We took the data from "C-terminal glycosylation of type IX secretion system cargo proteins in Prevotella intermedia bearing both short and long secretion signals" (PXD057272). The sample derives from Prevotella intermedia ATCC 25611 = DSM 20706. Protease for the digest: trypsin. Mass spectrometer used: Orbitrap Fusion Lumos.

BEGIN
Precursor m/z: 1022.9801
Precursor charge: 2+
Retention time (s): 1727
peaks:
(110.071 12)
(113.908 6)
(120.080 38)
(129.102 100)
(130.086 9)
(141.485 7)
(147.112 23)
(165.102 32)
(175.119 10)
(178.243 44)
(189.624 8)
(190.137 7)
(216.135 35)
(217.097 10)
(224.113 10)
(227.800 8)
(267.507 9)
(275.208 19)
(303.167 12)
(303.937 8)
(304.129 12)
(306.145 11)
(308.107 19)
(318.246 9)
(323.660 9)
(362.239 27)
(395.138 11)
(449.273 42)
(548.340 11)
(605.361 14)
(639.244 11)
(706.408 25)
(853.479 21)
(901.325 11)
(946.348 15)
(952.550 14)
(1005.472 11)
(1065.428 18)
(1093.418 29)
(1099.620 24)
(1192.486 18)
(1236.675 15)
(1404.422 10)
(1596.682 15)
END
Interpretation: FC(cam)SADNNHFVFTGVSSKK
ID confidence: 0.99
Mods: carbamidomethylation on C2 | Chemical formula: C90H133N25O28S | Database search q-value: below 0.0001 | Order taken from the database: F1-C2, A4-N7
Fragment matches: y1-H2O+ (129.10), y4+ (449.27), imm(F) (120.08), internal SK (216.14), b9+ (1093.42), y3+ (362.24), y7+ (706.41), y10+ (1099.62), y1+ (147.11), y8+ (853.48), y2+ (275.21), b2+ (308.11), b10+ (1192.49), a9+ (1065.43), y11+ (1236.68), b14+ (1596.68), b8+ (946.35), y6+ (605.36), y9+ (952.55), imm(H) (110.07), internal SSK (303.17), b3+ (395.14), y5+ (548.34), internal FTG (306.15), y1-NH3+ (130.09)